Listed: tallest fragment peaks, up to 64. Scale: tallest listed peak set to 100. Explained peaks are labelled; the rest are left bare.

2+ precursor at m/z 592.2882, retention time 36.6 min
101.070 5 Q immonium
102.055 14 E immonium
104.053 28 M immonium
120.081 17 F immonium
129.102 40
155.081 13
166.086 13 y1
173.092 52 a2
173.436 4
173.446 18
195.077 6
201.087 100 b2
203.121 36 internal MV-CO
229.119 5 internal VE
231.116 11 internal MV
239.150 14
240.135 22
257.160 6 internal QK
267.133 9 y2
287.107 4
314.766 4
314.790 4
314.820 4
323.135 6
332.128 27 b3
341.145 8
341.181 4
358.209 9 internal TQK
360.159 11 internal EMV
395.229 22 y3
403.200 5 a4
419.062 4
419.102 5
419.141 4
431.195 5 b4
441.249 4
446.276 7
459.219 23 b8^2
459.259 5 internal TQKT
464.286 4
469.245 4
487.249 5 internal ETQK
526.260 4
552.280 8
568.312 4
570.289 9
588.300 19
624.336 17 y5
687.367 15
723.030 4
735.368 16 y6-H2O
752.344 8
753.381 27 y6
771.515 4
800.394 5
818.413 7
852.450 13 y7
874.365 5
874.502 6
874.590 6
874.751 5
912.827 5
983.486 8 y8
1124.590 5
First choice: AEMVETQKTF
Estimated probability: 99%
Modified residues: none; Elemental formula: C51H82N12O18S; Intensity explained: 62%; Cleavages seen: 7 of 9; Protein: Unconventional myosin-Vc (MYO5C, Q9NQX4); Taxon: Homo sapiens; Observed mass: 1182.562 Da; Order taken from the database: A1-E2, T6-Q7

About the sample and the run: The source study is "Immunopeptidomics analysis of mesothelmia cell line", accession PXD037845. Source species: Homo sapiens. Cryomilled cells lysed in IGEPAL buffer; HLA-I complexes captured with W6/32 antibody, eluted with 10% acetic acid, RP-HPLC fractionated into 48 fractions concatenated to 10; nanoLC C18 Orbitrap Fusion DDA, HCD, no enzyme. No digest: the peptides were measured without adding a protease. These spectra were measured on Orbitrap Fusion.